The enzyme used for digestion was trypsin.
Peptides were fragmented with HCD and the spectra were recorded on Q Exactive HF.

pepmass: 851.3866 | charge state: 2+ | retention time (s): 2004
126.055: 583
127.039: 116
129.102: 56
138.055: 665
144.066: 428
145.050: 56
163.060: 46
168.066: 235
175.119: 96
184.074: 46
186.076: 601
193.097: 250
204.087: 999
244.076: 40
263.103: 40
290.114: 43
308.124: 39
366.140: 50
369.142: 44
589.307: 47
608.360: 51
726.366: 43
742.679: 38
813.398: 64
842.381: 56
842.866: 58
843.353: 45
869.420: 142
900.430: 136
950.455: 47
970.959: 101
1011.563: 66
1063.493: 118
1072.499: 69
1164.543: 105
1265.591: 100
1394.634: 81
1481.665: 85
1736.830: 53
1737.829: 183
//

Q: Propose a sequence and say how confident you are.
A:
- (+57.02)-YSETTYSSHNATQR (85%)

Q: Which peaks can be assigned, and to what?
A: 175.119 [y1+], 193.097 [a1+], 290.114 [b2-H2O+], 308.124 [b2+], 589.307 [y5+], 726.366 [y6+], 813.398 [y7+], 842.381 [precursor-H2O++], 842.866 [precursor-NH3++], 900.430 [y8+], 1063.493 [y9+], 1164.543 [y10+], 1265.591 [y11+], 1394.634 [y12+], 1481.665 [y13+]

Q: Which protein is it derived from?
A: Proteoglycan 4 (A0A8R2AKB6), residues 395 to 408; the same sequence is also encoded elsewhere (other genes: 1).

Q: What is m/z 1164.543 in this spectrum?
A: The ion y10+ gives the peak at m/z 1164.543; it corresponds to the last 10 residues (TYSSHNATQR), charge 1+.

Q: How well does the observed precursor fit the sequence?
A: The calculated value is m/z 851.3768, and the resulting error is +11.5 ppm.